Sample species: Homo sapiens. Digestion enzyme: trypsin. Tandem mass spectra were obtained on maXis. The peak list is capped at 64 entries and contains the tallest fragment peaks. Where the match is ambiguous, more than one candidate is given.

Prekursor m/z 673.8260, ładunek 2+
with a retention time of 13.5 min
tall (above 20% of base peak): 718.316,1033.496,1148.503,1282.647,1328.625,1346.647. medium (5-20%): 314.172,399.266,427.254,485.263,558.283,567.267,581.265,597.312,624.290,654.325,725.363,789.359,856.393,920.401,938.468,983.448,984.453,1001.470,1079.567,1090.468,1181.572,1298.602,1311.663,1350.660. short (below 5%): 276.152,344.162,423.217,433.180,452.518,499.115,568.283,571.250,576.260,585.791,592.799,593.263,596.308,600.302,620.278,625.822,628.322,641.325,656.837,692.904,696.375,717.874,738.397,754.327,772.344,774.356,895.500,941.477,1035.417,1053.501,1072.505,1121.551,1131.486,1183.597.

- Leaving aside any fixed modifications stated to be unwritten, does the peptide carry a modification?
  Yes, it has oxidation on M8.

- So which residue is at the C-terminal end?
  It is glutamate (E).

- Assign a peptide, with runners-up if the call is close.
  VVDLMAHM[+15.9949]ASKE (0.99)

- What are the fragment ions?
  y2 at 276.152, y5 at 581.265, y6 at 718.316, y7 at 789.359, y8 at 920.401, y9 at 1033.496, y10 at 1148.503, y11++ at 624.290, b3 at 314.172, b4 at 427.254, b9 at 984.453, b11++ at 600.302, y6-CH4SO at 654.325, y7-CH4SO at 725.363, y7-NH3 at 772.344, y8-CH4SO at 856.393, y10-NH3 at 1131.486, b10-H2O at 1053.501, b11-H2O at 1181.572, prec at 1346.647

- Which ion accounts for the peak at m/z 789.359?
  mz=789.359; ion=y7; description=the last 7 residues (AHMASKE), charge 1+

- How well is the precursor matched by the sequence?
  From the calculated m/z, 673.8258, an error of +0.3 ppm follows.